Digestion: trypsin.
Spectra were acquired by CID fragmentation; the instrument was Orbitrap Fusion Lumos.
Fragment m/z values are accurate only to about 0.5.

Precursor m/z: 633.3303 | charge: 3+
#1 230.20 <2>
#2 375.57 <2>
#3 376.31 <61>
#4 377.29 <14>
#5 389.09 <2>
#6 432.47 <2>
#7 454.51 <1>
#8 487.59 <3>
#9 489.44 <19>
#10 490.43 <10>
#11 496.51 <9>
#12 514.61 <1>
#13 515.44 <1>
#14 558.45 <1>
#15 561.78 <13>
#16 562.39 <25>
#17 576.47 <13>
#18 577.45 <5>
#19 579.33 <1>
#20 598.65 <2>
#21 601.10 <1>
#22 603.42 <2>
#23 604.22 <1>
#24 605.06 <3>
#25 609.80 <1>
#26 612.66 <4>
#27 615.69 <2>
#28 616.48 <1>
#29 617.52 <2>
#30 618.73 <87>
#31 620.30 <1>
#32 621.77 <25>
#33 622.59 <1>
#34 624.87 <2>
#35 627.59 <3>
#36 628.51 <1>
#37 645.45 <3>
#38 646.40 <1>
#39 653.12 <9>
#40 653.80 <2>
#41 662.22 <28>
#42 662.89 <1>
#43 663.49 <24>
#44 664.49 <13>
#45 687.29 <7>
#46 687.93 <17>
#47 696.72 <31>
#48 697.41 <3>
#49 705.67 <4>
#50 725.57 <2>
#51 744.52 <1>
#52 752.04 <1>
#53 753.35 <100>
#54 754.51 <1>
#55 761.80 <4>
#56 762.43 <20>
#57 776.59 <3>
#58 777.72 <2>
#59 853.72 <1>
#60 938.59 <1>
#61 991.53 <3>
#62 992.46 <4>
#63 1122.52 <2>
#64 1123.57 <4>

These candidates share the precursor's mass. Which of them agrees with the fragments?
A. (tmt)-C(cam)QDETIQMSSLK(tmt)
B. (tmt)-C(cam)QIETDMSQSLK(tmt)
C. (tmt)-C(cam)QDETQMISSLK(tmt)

Answer C: (tmt)-C(cam)QDETQMISSLK(tmt). Compare the matched b and y ions: 6 for A, 4 for B and 11 for C.

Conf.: 0.99
Interpreted peaks:
376.31: y1
489.44: y2
576.47: y3
663.49: y4
776.59: y5
762.43: b4
991.53: b6
496.51: b6++
1122.52: b7
561.78: b7++
618.73: b8++
662.22: b9++
705.67: b10++
761.80: b11++
645.45: y4-H2O
653.12: b9-H2O++
696.72: b10-H2O++
753.35: b11-H2O++
627.59: prec-H2O+++
377.29: y1 isotope
577.45: y3 isotope
646.40: y4-H2O isotope
664.49: y4 isotope